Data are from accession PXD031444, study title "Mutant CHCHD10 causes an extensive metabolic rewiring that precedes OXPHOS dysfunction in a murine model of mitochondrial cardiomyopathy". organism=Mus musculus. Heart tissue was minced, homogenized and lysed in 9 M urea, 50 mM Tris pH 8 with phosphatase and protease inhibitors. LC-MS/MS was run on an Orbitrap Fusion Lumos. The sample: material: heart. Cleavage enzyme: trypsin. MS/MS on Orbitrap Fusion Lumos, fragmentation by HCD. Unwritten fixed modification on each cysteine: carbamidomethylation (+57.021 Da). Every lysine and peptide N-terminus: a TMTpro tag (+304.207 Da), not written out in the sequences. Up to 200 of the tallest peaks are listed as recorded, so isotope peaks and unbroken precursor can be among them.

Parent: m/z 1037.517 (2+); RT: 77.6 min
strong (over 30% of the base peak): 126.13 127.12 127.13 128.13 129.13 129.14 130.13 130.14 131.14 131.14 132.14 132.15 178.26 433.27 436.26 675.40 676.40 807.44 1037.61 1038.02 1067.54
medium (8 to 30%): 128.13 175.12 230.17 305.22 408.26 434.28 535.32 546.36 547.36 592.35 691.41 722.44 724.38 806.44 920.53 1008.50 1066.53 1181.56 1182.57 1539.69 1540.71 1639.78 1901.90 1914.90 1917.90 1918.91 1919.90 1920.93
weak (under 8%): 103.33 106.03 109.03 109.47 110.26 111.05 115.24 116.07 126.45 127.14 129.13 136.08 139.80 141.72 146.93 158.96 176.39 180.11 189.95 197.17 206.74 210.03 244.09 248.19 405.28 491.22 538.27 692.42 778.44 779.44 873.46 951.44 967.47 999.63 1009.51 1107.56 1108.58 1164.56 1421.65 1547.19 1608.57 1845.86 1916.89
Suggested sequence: MVGVSDDVNEYAMALR (prob. 0.99)
Chemical formula: C82[13C]7H145N21[15N]2O29S2
Calculated monoisotopic mass: 2073.0196 Da
Bond coverage: 10 of 15
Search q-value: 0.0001
Source protein: E3 ubiquitin-protein ligase RNF123 (Rnf123, Q5XPI3)
Residues whose order the peaks leave open: N9-E10, Y11-L15
Fragment matches: 175.12 (y1) | 724.38 (y6) | 967.47 (y8) | 1066.53 (y9) | 1181.56 (y10) | 436.26 (b1) | 535.32 (b2) | 592.35 (b3) | 691.41 (b4) | 778.44 (b5) | 1008.50 (b7) | 1107.56 (b8) | 408.26 (a1) | 136.08 (imm. Y) | 305.22 (cleaved tag) | 126.13 (reporter) | 127.12 (reporter) | 127.13 (reporter) | 128.13 (reporter) | 128.13 (reporter) | 129.13 (reporter) | 129.13 (reporter) | 129.14 (reporter) | 130.13 (reporter) | 130.14 (reporter) | 131.14 (reporter) | 131.14 (reporter) | 132.14 (reporter) | 132.15 (reporter) | 692.42 (b4 13C) | 779.44 (b5 13C) | 1009.51 (b7 13C) | 1067.54 (y9 13C)